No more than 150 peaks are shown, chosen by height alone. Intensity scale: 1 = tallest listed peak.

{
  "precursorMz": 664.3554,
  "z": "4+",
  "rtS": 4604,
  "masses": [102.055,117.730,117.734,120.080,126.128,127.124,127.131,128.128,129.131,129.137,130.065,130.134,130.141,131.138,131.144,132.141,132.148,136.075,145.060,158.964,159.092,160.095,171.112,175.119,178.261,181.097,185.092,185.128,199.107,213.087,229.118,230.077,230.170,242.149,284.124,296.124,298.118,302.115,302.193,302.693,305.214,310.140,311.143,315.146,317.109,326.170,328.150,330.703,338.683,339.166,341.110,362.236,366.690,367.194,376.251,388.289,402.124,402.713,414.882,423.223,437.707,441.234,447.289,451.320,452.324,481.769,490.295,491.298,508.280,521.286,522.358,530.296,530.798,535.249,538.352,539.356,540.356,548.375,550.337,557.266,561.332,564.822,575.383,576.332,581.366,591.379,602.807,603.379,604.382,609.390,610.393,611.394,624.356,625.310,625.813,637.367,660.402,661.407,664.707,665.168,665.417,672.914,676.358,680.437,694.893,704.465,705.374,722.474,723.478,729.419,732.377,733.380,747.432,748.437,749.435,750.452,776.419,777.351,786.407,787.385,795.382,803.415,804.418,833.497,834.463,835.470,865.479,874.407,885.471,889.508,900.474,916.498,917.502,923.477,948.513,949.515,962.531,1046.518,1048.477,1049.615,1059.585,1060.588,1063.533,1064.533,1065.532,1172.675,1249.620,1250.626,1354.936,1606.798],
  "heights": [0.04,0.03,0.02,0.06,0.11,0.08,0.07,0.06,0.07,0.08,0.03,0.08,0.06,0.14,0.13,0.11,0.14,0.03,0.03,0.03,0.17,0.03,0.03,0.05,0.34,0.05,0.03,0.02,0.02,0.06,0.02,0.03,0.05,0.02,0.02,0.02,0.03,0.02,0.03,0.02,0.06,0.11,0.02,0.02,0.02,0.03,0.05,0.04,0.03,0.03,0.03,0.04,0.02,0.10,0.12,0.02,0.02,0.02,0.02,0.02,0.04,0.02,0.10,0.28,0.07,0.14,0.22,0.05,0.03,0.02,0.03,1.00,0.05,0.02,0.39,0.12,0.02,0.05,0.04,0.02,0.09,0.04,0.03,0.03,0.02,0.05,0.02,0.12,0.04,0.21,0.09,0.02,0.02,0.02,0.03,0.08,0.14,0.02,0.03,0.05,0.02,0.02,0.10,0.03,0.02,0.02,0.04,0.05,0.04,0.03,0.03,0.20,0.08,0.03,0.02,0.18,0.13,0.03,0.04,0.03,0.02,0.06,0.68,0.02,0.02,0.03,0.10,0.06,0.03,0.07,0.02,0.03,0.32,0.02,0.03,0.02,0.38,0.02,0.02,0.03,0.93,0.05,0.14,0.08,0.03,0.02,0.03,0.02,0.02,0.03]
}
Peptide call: [+304.2071]-GQLGSSNDWQLDPTELASK[+304.2071]
How sure: firm, 99%
Other contenders: n/a
Modified residues: a TMTpro tag on the N-terminus and a TMTpro tag on K19
Elemental formula: C103[13C]14H186N26[15N]4O39
Calculated mass: 2653.3845 Da
Bond coverage: 14 of 18
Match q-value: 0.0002
Order taken from the database: Q10-D12, P13-E15
What each peak is: {"538.352": "y2", "451.320": "y1", "490.295": "b2", "609.390": "y3", "159.092": "imm(W)", "132.148": "reporter", "660.402": "b4", "131.138": "reporter", "1063.533": "b8", "131.144": "reporter", "539.356": "y2 13C", "603.379": "b3", "132.141": "reporter", "126.128": "reporter", "310.140": "internal-PTE-H2O", "610.393": "y3 13C", "747.432": "b5", "129.137": "reporter", "127.124": "reporter", "1064.533": "b8 13C", "130.134": "reporter", "127.131": "reporter", "129.131": "reporter", "452.324": "y1 13C", "128.128": "reporter", "130.141": "reporter", "305.214": "whole tag", "328.150": "internal-PTE", "491.298": "b2 13C", "722.474": "y4", "591.379": "y3-H2O", "362.236": "b1", "723.478": "y4 13C", "102.055": "imm(E)", "604.382": "b3 13C", "1065.532": "b8 13C2", "885.471": "prec 3+", "948.513": "b7", "1049.615": "y7", "326.170": "internal-LDP", "160.095": "imm(W) 13C", "748.437": "b5 13C", "575.383": "a3", "729.419": "b5-H2O", "1249.620": "b9", "317.109": "internal-SND", "1046.518": "b8-NH3", "441.234": "internal-PTEL", "834.463": "b6", "611.394": "y3 13C2", "949.515": "b7 13C", "661.407": "b4 13C", "704.465": "y4-H2O", "1250.626": "b9 13C", "311.143": "internal-PTE-H2O 13C", "540.356": "y2 13C2", "749.435": "b5 13C2"}

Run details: The material is from Mus musculus. Experimental condition: material: heart. The protease used was trypsin. Instrument: Orbitrap Fusion Lumos, HCD.